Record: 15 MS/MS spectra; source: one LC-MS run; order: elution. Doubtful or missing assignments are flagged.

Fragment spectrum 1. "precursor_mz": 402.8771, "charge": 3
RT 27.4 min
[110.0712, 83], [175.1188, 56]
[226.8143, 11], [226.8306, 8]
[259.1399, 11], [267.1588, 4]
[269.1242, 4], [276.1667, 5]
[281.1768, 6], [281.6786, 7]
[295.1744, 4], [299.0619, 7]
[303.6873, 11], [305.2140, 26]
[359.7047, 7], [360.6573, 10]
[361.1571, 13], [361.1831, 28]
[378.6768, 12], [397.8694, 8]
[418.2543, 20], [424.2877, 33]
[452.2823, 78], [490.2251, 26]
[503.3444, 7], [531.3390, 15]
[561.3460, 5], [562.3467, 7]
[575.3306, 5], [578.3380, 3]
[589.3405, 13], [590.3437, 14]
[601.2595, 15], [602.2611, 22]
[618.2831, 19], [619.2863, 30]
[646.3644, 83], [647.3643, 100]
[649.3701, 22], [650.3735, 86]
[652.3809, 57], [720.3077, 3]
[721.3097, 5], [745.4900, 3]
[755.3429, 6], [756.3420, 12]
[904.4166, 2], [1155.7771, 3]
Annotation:
175.1188 y1
361.1831 y3
490.2251 y4
618.2831 y5
755.3429 y6
452.2823 b1
589.3405 b2
295.1744 b2²⁺
601.2595 y5-NH3
424.2877 a1
561.3460 a2
110.0712 H immonium
305.2140 whole tag
Rank 1: (tmtpro)-FHQEGER (98%)
Calculated mass: 1205.6114 Da; Organism: Bdellovibrio bacteriovorus

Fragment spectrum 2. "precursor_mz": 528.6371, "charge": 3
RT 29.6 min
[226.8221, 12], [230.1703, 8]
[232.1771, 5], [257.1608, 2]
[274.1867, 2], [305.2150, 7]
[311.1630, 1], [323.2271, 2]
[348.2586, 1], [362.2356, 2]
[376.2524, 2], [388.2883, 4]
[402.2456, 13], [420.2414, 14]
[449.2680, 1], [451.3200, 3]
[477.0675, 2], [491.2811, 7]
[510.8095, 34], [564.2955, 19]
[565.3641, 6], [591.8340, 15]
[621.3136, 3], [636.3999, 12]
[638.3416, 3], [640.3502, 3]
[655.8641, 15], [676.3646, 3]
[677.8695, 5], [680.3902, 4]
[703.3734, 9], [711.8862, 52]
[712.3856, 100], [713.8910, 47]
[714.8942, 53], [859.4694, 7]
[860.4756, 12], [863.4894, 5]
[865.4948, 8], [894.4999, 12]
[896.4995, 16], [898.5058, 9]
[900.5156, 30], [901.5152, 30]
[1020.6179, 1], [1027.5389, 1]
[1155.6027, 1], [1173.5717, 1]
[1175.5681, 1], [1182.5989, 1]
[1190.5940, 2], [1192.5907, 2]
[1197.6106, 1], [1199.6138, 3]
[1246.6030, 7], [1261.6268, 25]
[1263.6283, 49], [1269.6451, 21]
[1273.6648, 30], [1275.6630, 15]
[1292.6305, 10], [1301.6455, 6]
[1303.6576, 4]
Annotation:
274.1867 y2
402.2456 y3
1020.6179 y6
510.8095 y6²⁺
362.2356 b1
449.2680 b2
564.2955 b3
621.3136 b4
591.8340 b6²⁺
655.8641 b7²⁺
257.1608 y2-NH3
305.2150 whole tag
Rank 1: (tmtpro)-GSDGK(tmtpro)EQVR (90%)
Calculated mass: 1582.8924 Da; Organism: Bdellovibrio bacteriovorus

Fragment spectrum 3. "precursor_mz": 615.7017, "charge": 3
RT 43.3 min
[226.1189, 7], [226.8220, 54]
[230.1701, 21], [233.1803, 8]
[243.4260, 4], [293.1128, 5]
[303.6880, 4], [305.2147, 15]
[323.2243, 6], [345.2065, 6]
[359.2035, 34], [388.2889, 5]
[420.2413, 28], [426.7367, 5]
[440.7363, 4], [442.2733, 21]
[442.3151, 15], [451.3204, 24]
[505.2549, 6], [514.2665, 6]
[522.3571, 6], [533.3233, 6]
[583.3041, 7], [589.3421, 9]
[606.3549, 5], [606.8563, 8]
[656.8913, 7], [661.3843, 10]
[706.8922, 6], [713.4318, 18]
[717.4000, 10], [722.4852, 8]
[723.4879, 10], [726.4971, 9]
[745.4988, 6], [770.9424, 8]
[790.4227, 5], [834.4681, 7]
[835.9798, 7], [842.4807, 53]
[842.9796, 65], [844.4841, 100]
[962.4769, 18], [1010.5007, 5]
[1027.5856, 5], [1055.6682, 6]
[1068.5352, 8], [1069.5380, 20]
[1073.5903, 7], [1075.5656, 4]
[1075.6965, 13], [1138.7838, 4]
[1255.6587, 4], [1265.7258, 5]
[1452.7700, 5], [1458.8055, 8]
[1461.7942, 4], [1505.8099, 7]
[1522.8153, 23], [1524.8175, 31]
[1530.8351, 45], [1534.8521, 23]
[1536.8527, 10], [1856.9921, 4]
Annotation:
451.3204 y1
442.3151 y2²⁺
1055.6682 y4
656.8913 y6²⁺
713.4318 y7²⁺
420.2413 b1
533.3233 b2
661.3843 b3
790.4227 b4
962.4769 b6
305.2147 whole tag
Rank 1: (tmtpro)-DLQEGDK(tmtpro)K(tmtpro) (99%)
Calculated mass: 1844.0825 Da; Organism: Bdellovibrio bacteriovorus

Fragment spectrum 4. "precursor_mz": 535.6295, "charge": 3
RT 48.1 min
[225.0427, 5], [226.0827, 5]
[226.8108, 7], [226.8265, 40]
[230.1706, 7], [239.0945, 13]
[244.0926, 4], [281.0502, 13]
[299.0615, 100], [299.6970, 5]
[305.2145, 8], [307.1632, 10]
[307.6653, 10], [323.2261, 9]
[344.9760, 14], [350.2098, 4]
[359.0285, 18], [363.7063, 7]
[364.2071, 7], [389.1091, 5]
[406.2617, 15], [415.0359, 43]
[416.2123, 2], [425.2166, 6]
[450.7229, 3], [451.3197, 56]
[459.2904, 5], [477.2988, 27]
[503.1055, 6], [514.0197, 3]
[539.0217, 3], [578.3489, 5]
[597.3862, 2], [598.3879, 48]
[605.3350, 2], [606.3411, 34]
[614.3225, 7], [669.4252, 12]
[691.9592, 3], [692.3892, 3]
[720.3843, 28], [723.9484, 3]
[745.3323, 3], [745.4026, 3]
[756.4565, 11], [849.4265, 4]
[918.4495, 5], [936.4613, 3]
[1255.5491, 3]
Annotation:
451.3197 y1
598.3879 y2
299.6970 y2²⁺
669.4252 y3
756.4565 y4
406.2617 b1
477.2988 b2
606.3411 b3
720.3843 b4
849.4265 b5
936.4613 b6
459.2904 b2-H2O
918.4495 b6-H2O
578.3489 a3
692.3892 a4
226.0827 internal EN-H2O
244.0926 internal EN
305.2145 whole tag
Rank 1: (tmtpro)-TAENESAFK(tmtpro) (99%)
Calculated mass: 1603.8703 Da; Organism: Bdellovibrio bacteriovorus

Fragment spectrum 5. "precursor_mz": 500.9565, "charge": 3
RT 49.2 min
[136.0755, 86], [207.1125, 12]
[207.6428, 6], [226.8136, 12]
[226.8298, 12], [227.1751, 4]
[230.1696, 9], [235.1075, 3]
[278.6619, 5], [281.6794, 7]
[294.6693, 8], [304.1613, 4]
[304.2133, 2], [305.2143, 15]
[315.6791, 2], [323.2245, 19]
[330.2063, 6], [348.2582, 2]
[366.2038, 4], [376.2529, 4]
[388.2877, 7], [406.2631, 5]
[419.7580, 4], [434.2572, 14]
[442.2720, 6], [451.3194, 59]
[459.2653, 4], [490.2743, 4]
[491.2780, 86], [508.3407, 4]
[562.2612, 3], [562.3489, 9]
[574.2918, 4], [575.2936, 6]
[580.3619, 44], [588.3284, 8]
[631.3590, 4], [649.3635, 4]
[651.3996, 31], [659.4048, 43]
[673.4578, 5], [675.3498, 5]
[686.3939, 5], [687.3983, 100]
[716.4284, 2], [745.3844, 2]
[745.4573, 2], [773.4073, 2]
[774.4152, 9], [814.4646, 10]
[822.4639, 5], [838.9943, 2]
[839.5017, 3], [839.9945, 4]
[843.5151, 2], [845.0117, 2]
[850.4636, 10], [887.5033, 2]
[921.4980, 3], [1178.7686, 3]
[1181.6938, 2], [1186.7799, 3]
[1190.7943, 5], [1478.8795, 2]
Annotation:
451.3194 y1
580.3619 y2
651.3996 y3
814.4646 y4
434.2572 b1
491.2780 b2
588.3284 b3
687.3983 b4
850.4636 b5
921.4980 b6
562.3489 y2-H2O
281.6794 y2-H2O²⁺
406.2631 a1
659.4048 a4
822.4639 a5
207.1125 internal YA-CO
235.1075 internal YA
136.0755 Y immonium
305.2143 whole tag
Rank 1: (tmtpro)-EGPVYAEK(tmtpro) (99%)
Calculated mass: 1499.8481 Da; Organism: Bdellovibrio bacteriovorus

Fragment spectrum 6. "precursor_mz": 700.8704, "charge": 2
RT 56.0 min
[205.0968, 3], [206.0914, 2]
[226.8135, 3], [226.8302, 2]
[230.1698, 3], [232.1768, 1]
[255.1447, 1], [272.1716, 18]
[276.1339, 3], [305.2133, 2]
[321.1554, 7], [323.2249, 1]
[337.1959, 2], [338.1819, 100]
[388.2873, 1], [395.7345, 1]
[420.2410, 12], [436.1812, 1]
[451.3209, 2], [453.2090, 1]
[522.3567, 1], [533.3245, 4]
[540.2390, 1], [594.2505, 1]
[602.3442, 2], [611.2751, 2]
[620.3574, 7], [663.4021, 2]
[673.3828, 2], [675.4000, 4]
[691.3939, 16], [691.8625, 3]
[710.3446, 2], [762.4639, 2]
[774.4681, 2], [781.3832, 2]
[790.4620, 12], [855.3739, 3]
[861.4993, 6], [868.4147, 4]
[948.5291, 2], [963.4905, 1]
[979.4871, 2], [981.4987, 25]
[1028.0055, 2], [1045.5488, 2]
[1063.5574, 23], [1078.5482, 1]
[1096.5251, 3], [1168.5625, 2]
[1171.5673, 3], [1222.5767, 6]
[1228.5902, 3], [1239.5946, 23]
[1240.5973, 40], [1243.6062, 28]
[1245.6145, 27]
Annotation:
338.1819 y2
453.2090 y3
540.2390 y4
611.2751 y5
710.3446 y6
781.3832 y7
868.4147 y8
981.4987 y9
420.2410 b1
533.3245 b2
620.3574 b3
691.3939 b4
790.4620 b5
861.4993 b6
948.5291 b7
1063.5574 b8
321.1554 y2-NH3
436.1812 y3-NH3
594.2505 y5-NH3
963.4905 y9-H2O
602.3442 b3-H2O
673.3828 b4-H2O
1045.5488 b8-H2O
663.4021 a4
762.4639 a5
691.8625 p-H2O²⁺
305.2133 whole tag
Rank 1: (tmtpro)-DLSAVASDYR (99%)
Calculated mass: 1399.7268 Da; Organism: Bdellovibrio bacteriovorus

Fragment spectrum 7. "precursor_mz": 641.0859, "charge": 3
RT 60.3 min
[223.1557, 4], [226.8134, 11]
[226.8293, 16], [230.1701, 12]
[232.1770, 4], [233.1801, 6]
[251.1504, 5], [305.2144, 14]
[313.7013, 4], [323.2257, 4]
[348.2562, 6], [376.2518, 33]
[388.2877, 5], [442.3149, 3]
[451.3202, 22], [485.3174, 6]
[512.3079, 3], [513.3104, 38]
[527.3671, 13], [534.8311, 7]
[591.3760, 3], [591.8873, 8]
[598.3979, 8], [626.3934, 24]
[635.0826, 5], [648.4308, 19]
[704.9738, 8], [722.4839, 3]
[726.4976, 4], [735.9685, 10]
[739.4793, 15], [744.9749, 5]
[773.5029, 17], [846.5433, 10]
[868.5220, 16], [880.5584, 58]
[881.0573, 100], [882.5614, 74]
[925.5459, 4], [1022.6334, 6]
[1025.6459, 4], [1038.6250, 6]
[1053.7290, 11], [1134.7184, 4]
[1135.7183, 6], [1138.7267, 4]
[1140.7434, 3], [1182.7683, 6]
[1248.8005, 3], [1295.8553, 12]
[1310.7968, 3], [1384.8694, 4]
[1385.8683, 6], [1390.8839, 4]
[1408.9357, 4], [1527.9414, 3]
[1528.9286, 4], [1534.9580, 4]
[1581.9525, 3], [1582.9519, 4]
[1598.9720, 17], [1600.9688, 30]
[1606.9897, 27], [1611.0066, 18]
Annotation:
451.3202 y1
442.3149 y2²⁺
1053.7290 y4
527.3671 y4²⁺
1182.7683 y5
591.8873 y5²⁺
1295.8553 y6
648.4308 y6²⁺
1408.9357 y7
704.9738 y7²⁺
773.5029 y8²⁺
376.2518 b1
513.3104 b2
626.3934 b3
313.7013 b3²⁺
739.4793 b4
868.5220 b5
925.5459 b6
1038.6250 b7
735.9685 b8²⁺
348.2562 a1
485.3174 a2
598.3979 a3
635.0826 p-H2O³⁺
305.2144 whole tag
Rank 1: (tmtpro)-AHILEGLK(tmtpro)K(tmtpro) (99%)
Calculated mass: 1920.2342 Da; Organism: Bdellovibrio bacteriovorus

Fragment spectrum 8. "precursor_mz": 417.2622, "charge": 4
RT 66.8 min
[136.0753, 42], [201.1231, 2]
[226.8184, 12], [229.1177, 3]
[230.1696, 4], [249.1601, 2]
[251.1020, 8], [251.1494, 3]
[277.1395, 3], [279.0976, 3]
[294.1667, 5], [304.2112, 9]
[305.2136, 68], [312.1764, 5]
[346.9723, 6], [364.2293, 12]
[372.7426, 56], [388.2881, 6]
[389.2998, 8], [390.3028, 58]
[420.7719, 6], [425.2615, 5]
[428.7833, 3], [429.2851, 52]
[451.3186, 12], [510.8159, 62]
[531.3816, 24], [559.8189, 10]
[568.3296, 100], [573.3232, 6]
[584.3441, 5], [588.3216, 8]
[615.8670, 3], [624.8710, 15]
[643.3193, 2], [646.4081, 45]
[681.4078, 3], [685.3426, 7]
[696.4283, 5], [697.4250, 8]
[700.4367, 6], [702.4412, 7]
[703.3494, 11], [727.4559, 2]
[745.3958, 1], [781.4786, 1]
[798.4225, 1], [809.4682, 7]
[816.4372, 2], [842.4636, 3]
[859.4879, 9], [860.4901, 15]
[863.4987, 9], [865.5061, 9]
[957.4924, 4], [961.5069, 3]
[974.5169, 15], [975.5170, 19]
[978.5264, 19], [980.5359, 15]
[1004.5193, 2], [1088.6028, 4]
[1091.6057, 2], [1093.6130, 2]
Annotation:
451.3186 y1
304.2112 y2²⁺
372.7426 y3²⁺
429.2851 y4²⁺
510.8159 y5²⁺
568.3296 y6²⁺
624.8710 y7²⁺
531.3816 b2
646.4081 b3
809.4682 b4
727.4559 y3-NH3
364.2293 y3-NH3²⁺
420.7719 y4-NH3²⁺
559.8189 y6-NH3²⁺
615.8670 y7-H2O²⁺
390.3028 a1
781.4786 a4
201.1231 internal LD-CO
229.1177 internal LD
251.1020 internal DY-CO
251.1494 internal LH
279.0976 internal DY
294.1667 internal HR
136.0753 Y immonium
305.2136 whole tag
Rank 1: (tmtpro)-LLDYLHRK(tmtpro) (99%)
Calculated mass: 1665.0223 Da; Organism: Bdellovibrio bacteriovorus

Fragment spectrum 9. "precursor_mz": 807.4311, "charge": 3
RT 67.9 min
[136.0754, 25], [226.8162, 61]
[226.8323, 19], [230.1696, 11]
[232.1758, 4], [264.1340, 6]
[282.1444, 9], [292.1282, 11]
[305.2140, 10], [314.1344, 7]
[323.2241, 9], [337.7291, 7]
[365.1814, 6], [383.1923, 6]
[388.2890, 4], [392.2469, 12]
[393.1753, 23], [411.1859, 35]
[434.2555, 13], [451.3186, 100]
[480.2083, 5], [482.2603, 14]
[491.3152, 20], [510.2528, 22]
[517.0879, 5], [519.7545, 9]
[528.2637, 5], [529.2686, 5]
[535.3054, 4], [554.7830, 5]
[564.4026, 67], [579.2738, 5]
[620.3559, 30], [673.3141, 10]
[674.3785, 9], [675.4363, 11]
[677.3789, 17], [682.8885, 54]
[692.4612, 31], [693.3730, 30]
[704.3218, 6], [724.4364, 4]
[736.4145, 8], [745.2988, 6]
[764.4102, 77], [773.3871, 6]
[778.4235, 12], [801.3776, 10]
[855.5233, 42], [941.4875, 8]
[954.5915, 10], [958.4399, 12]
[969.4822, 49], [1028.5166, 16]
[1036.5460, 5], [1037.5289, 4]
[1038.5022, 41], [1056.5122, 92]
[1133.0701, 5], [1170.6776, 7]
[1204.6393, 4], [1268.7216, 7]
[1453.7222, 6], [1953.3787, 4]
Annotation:
451.3186 y1
564.4026 y2
692.4612 y3
855.5233 y4
954.5915 y5
682.8885 y9²⁺
392.2469 b1
491.3152 b2
620.3559 b3
677.3789 b4
969.4822 b6
1056.5122 b7
675.4363 y3-NH3
674.3785 y9-NH3²⁺
1038.5022 b7-H2O
941.4875 a6
1028.5166 a7
264.1340 internal YQ-CO
282.1444 internal SPP
292.1282 internal YQ
314.1344 internal PSE
411.1859 internal PPSE
510.2528 internal PPSEV
673.3141 internal PPSEVY
704.3218 internal PSEVYQ
136.0754 Y immonium
305.2140 whole tag
Rank 1: (tmtpro)-SVEGEYSPPSEVYQIK(tmtpro) (99%)
Calculated mass: 2419.2768 Da; Organism: Bdellovibrio bacteriovorus

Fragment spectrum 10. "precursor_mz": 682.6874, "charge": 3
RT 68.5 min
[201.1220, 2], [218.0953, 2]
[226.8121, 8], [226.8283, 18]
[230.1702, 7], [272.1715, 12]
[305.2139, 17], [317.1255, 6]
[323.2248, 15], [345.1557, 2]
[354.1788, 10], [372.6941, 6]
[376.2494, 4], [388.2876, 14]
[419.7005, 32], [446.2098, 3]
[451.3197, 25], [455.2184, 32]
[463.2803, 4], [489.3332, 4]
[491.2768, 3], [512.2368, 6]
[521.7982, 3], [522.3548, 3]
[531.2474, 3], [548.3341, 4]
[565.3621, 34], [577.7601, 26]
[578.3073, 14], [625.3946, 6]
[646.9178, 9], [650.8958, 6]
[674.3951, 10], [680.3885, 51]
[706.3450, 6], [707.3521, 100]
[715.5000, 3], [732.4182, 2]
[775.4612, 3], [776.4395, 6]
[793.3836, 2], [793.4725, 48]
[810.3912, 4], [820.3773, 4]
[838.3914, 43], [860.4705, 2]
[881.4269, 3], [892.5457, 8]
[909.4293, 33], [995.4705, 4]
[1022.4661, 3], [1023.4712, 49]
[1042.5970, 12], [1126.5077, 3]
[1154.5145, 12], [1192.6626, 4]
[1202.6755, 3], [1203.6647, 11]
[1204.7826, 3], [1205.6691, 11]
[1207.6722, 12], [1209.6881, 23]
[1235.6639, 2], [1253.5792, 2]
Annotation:
451.3197 y1
565.3621 y2
680.3885 y3
793.4725 y4
892.5457 y5
463.2803 b2
578.3073 b3
707.3521 b4
838.3914 b5
909.4293 b6
1023.4712 b7
1154.5145 b8
1253.5792 b9
548.3341 y2-NH3
775.4612 y4-H2O
776.4395 y4-NH3
820.3773 b5-H2O
995.4705 a7
317.1255 internal MAN
345.1557 internal NMV
305.2139 whole tag
Rank 1: (tmtpro)-GTDEMANMVIDNK(tmtpro) (99%)
Calculated mass: 2045.0419 Da; Organism: Bdellovibrio bacteriovorus

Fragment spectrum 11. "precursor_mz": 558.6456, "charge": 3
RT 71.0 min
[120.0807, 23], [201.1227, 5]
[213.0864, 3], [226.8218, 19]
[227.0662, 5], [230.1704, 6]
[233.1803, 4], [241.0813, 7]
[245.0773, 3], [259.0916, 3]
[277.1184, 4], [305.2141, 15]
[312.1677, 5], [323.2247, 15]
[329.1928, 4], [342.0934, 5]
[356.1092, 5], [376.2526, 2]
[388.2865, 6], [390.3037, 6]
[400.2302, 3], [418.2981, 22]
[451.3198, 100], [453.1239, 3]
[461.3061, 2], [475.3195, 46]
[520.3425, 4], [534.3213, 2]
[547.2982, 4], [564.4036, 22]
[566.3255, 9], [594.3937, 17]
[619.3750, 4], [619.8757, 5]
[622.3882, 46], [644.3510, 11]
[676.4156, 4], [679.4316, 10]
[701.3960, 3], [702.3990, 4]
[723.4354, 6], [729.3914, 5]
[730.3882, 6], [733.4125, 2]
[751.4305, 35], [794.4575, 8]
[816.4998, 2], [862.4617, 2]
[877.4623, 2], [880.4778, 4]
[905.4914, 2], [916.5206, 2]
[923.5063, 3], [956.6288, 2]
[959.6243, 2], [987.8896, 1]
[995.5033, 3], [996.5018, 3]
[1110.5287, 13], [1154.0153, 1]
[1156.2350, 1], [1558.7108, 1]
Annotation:
451.3198 y1
564.4036 y2
679.4316 y3
794.4575 y4
923.5063 y5
418.2981 b1
475.3195 b2
622.3882 b3
751.4305 b4
880.4778 b5
995.5033 b6
1110.5287 b7
905.4914 y5-H2O
862.4617 b5-H2O
390.3037 a1
594.3937 a3
723.4354 a4
227.0662 internal ED-H2O
241.0813 internal EE-H2O
245.0773 internal ED
259.0916 internal EE
277.1184 internal FE
120.0807 F immonium
305.2141 whole tag
996.5018 b6+i
Rank 1: (tmtpro)-LGFEEDDLK(tmtpro) (99%)
Calculated mass: 1672.9169 Da; Organism: Bdellovibrio bacteriovorus

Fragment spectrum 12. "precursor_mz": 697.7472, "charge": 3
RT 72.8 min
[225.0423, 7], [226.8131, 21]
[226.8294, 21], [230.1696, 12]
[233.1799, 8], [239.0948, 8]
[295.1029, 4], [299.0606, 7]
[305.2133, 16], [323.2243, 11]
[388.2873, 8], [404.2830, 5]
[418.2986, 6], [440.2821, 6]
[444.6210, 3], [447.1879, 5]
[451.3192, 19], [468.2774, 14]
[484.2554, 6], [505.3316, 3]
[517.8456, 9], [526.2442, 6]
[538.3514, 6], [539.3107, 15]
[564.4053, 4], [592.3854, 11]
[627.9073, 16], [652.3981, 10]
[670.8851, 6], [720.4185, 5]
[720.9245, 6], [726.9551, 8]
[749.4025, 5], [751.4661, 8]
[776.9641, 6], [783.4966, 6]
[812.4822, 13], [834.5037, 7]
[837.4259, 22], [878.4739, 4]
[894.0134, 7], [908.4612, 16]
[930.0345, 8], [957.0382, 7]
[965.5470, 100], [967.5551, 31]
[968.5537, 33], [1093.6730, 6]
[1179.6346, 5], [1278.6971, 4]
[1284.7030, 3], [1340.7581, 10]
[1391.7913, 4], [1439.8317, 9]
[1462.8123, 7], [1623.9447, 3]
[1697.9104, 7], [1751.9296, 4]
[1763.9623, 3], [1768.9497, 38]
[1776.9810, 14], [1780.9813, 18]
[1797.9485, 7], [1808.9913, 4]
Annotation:
526.2442 y4
837.4259 y7
908.4612 y8
1340.7581 y9
670.8851 y9²⁺
1439.8317 y10
720.4185 y10²⁺
776.9641 y11²⁺
1623.9447 y12
812.4822 y12²⁺
468.2774 b1
539.3107 b2
652.3981 b3
751.4661 b4
592.3854 b5²⁺
627.9073 b6²⁺
726.9551 b8²⁺
783.4966 b9²⁺
440.2821 a1
305.2133 whole tag
720.9245 y10²⁺+i
Rank 1: (tmtpro)-YAIVK(tmtpro)APTIYMGR (99%)
Calculated mass: 2090.2207 Da; Organism: Bdellovibrio bacteriovorus

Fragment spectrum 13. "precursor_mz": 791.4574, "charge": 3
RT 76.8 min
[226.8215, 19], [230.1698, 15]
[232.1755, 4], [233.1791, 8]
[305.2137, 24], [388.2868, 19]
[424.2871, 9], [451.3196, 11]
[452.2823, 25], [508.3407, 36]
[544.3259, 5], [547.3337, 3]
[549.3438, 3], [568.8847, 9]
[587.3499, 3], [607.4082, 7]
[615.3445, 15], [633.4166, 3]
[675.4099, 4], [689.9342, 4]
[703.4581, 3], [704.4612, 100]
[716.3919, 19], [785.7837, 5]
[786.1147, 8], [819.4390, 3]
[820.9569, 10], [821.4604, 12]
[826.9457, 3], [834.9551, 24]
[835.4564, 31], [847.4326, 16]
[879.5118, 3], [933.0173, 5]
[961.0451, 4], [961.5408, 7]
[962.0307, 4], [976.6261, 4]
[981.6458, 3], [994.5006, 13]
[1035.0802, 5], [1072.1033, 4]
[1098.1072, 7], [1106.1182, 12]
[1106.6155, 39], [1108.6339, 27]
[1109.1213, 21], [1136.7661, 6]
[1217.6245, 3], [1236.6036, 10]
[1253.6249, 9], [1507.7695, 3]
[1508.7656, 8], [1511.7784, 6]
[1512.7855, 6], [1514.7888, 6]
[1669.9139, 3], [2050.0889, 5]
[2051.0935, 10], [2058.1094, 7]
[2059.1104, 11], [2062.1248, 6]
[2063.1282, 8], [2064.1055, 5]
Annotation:
451.3196 y1
508.3407 y2
607.4082 y3
704.4612 y4
1136.7661 y5
568.8847 y5²⁺
689.9342 y7²⁺
879.5118 y10²⁺
961.0451 y11²⁺
452.2823 b1
615.3445 b2
716.3919 b3
847.4326 b4
994.5006 b5
1236.6036 b7
834.9551 b8²⁺
933.0173 b10²⁺
424.2871 a1
587.3499 a2
819.4390 a4
785.7837 p-NH3³⁺
675.4099 internal NQK(tmtpro)
305.2137 whole tag
786.1147 p-NH3³⁺+i
835.4564 b8²⁺+i
961.5408 y11²⁺+i
Rank 1: (tmtpro)-FYTMFNQK(tmtpro)PVGK(tmtpro) (99%)
Calculated mass: 2371.3544 Da; Organism: Bdellovibrio bacteriovorus

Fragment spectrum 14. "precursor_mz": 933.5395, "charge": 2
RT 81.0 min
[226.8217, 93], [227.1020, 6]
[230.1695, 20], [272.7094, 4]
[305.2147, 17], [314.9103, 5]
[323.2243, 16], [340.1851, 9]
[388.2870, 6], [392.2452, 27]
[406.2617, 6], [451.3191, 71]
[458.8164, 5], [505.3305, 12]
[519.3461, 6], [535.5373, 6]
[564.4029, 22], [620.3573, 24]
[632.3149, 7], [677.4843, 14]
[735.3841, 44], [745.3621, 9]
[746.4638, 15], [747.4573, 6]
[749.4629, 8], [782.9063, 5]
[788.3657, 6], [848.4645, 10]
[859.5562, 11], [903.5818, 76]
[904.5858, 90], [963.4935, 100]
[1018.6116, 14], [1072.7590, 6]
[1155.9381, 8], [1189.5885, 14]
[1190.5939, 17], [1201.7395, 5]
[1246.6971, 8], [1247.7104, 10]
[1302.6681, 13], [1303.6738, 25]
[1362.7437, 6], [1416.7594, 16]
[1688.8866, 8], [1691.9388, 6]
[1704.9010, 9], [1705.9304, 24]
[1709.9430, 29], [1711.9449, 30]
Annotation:
451.3191 y1
564.4029 y2
677.4843 y3
903.5818 y5
1018.6116 y6
392.2452 b1
505.3305 b2
620.3573 b3
735.3841 b4
848.4645 b5
963.4935 b6
1189.5885 b8
1302.6681 b9
227.1020 internal PE
340.1851 internal PEL
305.2147 whole tag
1190.5939 b8+i
Rank 1: (tmtpro)-SLDDLDPELIK(tmtpro) (50%) or (tmtpro)-SLDDLDPELLK(tmtpro) (50%)
The I/L forms fit the peaks equally well.

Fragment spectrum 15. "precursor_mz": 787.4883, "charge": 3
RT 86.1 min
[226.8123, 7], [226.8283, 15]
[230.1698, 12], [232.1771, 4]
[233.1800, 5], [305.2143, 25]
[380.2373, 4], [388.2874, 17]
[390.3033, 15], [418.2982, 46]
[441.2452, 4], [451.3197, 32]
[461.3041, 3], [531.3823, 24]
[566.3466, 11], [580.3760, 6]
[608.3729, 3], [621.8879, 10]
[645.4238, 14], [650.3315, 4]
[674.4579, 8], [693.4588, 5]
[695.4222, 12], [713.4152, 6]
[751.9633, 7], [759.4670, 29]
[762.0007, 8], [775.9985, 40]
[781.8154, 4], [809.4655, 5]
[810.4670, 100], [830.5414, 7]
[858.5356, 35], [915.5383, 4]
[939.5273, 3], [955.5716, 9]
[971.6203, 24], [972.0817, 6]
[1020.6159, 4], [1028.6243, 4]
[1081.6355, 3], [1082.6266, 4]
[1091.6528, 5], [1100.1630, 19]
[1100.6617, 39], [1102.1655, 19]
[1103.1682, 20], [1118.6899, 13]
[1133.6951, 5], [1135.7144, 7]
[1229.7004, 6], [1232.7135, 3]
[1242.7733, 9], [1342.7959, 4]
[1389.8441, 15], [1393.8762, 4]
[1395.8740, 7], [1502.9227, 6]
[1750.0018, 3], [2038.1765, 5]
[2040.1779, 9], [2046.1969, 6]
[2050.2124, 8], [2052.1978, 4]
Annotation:
451.3197 y1
566.3466 y2
713.4152 y3
810.4670 y4
1242.7733 y5
621.8879 y5²⁺
1389.8441 y6
695.4222 y6²⁺
1502.9227 y7
751.9633 y7²⁺
915.5383 y10²⁺
972.0817 y11²⁺
418.2982 b1
531.3823 b2
645.4238 b3
759.4670 b4
858.5356 b5
971.6203 b6
1118.6899 b7
775.9985 b8²⁺
955.5716 b11²⁺
390.3033 a1
830.5414 a5
781.8154 p-NH3³⁺
441.2452 internal INNV
580.3760 internal FK(tmtpro)
693.4588 internal IFK(tmtpro)
305.2143 whole tag
Rank 1: (tmtpro)-IINNVIFK(tmtpro)PFDK(tmtpro) (99%)
Calculated mass: 2359.4449 Da; Organism: Bdellovibrio bacteriovorus

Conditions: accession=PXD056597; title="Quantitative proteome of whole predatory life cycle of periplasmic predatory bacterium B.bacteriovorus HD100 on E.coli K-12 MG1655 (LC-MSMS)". The analysed material came from Bdellovibrio bacteriovorus HD100. Sample conditions: strain: HD100 and K-12 MG1655; material: cell pellet; genotype: wild type; medium: Ca/HEPES buffer. Proteins were cut into peptides with trypsin. The instrument used was Orbitrap Fusion Lumos.